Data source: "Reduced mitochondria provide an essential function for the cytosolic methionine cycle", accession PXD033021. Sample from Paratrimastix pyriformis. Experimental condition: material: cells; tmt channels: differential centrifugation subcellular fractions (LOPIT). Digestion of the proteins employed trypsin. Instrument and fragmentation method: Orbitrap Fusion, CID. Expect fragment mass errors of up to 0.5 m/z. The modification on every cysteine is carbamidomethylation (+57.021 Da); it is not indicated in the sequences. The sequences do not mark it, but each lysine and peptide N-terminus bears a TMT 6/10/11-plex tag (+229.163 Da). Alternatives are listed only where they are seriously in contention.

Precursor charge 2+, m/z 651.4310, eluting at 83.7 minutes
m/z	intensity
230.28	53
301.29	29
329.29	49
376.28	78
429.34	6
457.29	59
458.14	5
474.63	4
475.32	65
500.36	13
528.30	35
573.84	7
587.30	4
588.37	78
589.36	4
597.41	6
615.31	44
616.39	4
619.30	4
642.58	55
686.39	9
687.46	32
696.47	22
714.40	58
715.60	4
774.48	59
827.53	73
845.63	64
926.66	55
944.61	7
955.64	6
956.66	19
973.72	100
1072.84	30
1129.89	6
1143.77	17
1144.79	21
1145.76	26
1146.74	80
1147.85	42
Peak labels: 301.29 -> a1, 329.29 -> b1, 376.28 -> y1, 429.34 -> a2, 457.29 -> b2, 458.14 -> b2 iso1, 475.32 -> y2, 500.36 -> a3, 528.30 -> b3, 587.30 -> a4, 588.37 -> y3, 589.36 -> y3 iso1, 597.41 -> b4-H2O, 615.31 -> b4, 616.39 -> b4 iso1, 642.58 -> precursor-H2O++, 686.39 -> a5, 687.46 -> y4, 696.47 -> b5-H2O, 714.40 -> b5, 774.48 -> y5, 827.53 -> b6, 845.63 -> y6, 926.66 -> b7, 955.64 -> y7-H2O, 956.66 -> y7-NH3, 973.72 -> y7
Best candidate: VQASVIVK [0.99]
Chemical formula: C54[13C]8H110N12[15N]2O15
Monoisotopic mass: 1300.8484 Da
Error: -0.7 ppm
Cleavages seen: 7 of 7
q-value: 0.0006
Protein's organism: Paratrimastix pyriformis
Precursor neutral mass: 1300.847 Da
Order taken from the database: none